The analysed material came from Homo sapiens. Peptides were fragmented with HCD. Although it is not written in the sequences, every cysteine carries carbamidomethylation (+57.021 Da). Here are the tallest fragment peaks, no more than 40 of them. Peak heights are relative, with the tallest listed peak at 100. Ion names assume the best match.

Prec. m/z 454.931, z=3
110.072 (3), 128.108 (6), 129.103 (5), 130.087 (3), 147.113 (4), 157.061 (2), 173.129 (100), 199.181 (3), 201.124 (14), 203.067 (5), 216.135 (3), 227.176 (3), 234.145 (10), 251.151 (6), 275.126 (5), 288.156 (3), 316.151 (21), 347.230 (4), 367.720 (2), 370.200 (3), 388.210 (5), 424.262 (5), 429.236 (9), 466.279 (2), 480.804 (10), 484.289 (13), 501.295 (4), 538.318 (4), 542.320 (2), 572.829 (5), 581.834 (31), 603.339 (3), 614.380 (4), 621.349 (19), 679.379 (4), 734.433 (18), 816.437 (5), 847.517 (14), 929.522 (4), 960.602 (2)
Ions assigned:
ion	m/z
imm. H	110.072
y1-H2O	129.103
y1-NH3	130.087
y1	147.113
a2	173.129
IL-CO internal	199.181
b2	201.124
SD internal	203.067
y2-H2O	216.135
IL internal	227.176
y2	234.145
LH internal	251.151
HH internal	275.126
b3	288.156
ISD internal	316.151
y3	347.230
y6(2+)	367.720
LHH internal	388.210
y7(2+)	424.262
ISDI internal	429.236
y4-H2O	466.279
y8(2+)	480.804
y4	484.289
LLHH internal	501.295
y9(2+)	538.318
y10-H2O(2+)	572.829
y10(2+)	581.834
y5-H2O	603.339
y5	621.349
y6	734.433
y7	847.517
y8	960.602
Peptide: SISDILLHHLSK
Match probability: 99%
PTMs: none
Theoretical neutral mass: 1361.7667 Da
Share of listed intensity explained: 92%
Bond coverage: 10 of 11
From protein: Protein AKNAD1 (AKNAD1, Q5T1N1)
Taxon: Homo sapiens
Observed mass: 1361.771 Da
Residues whose order the peaks leave open: S1-I2